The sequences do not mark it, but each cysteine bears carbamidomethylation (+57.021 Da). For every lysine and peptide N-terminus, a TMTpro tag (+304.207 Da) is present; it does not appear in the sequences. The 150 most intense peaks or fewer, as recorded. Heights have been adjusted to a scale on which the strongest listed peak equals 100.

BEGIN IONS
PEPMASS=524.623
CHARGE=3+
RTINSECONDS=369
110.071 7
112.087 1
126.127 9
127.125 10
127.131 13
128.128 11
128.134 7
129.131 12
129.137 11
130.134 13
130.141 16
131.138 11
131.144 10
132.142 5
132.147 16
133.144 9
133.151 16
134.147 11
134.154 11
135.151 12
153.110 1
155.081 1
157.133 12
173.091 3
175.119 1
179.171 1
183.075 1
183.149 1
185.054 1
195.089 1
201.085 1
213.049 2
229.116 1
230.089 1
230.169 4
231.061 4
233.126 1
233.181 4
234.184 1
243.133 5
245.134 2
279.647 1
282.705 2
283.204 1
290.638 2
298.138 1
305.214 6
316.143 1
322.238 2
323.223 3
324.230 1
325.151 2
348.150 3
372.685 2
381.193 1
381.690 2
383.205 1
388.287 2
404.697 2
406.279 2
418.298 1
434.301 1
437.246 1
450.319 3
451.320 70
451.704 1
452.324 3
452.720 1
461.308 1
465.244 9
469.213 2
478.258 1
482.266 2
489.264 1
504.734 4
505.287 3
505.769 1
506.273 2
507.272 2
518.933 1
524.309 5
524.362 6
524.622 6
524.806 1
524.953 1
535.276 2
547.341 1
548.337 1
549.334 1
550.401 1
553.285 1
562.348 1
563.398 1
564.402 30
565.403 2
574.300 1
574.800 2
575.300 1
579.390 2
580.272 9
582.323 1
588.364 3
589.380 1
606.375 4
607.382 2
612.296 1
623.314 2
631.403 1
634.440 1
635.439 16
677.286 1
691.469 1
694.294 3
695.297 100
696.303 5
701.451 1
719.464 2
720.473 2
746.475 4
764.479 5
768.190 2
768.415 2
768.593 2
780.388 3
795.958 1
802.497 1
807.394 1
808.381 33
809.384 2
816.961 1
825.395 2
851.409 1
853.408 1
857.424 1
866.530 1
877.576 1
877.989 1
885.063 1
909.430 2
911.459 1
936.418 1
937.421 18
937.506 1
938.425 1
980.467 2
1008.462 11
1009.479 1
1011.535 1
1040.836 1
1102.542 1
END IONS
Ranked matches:
* CDDLEALK, probability 99%
Mods: only the fixed ones | Explained intensity: 76% | Precursor neutral mass: 1570.847 Da | Stretches of unproven order: none
Assigned peaks:
y1: 451.320
y2: 564.402
y2^2: 282.705
y3: 635.439
y4: 764.479
b1: 465.244
b2: 580.272
b3: 695.297
b4: 808.381
b5: 937.421
b6: 1008.462
y4-H2O: 746.475
b3-H2O: 677.286
a1: 437.246
a4: 780.388
a5: 909.430
a6: 980.467
prec^3: 524.622
int. EA-CO: 173.091
int. EA-H2O: 183.075
int. EA: 201.085
int. DL: 229.116
int. DD: 231.061
int. LE: 243.133
cleaved tag: 305.214
reporter ion: 126.127
reporter ion: 127.125
reporter ion: 127.131
reporter ion: 128.128
reporter ion: 128.134
reporter ion: 129.131
reporter ion: 129.137
reporter ion: 130.134
reporter ion: 130.141
reporter ion: 131.138
reporter ion: 131.144
reporter ion: 132.142
reporter ion: 132.147
reporter ion: 133.144
reporter ion: 133.151
reporter ion: 134.147
reporter ion: 134.154
reporter ion: 135.151
y2^2 isotope: 283.204
y1 isotope: 452.324
prec^3 isotope: 524.953
y2 isotope: 565.403
b3 isotope: 696.303
b4 isotope: 809.384
b5 isotope: 938.425

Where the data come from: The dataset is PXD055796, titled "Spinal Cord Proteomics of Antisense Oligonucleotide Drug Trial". Organism(s): Homo sapiens. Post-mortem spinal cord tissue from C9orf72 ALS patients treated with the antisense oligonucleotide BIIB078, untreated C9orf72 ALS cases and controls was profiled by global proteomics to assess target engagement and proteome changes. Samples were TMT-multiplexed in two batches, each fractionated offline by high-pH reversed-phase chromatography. Sample details: run type: fraction series; material: spinal cord tissue; extract: high-pH reversed-phase peptide fraction; fraction: 57. Enzymatic digestion was performed using trypsin. Instrument: Orbitrap Astral, HCD.